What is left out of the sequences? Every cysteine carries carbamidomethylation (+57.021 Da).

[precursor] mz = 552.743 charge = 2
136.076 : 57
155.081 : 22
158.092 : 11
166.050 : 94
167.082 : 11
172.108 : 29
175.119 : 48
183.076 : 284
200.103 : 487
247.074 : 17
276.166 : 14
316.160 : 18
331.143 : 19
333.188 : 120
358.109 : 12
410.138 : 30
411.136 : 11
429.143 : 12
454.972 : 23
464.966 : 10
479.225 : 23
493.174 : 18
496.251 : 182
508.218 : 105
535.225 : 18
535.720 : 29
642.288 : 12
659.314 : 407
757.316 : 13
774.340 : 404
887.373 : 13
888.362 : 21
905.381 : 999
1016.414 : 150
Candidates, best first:
1. AQMDYYGTR (firm, 99%)
Mods: none; Molecular formula: C47H69N13O16S; Theoretical neutral mass: 1103.4706 Da; Share of listed intensity explained: 93%; Bond coverage: 7 of 8; Protein: Protein SEC13 homolog (SEC13, P55735); Taxon: Homo sapiens; Residues whose order the peaks leave open: A1-Q2
Explained peaks: 136.076: Imm-Y; 158.092: y1-NH3; 172.108: a2; 175.119: y1; 183.076: b2-NH3; 200.103: b2; 247.074: internal MD; 276.166: y2; 316.160: y3-NH3; 331.143: b3; 333.188: y3; 410.138: internal MDY; 429.143: b4-NH3; 479.225: y4-NH3; 496.251: y4; 508.218: y8-H2O²⁺; 642.288: y5-NH3; 659.314: y5; 757.316: y6-NH3; 774.340: y6; 887.373: y7-H2O; 888.362: y7-NH3; 905.381: y7; 1016.414: y8-NH3

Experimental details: The analysed material came from Homo sapiens. Tandem mass spectra were obtained by HCD.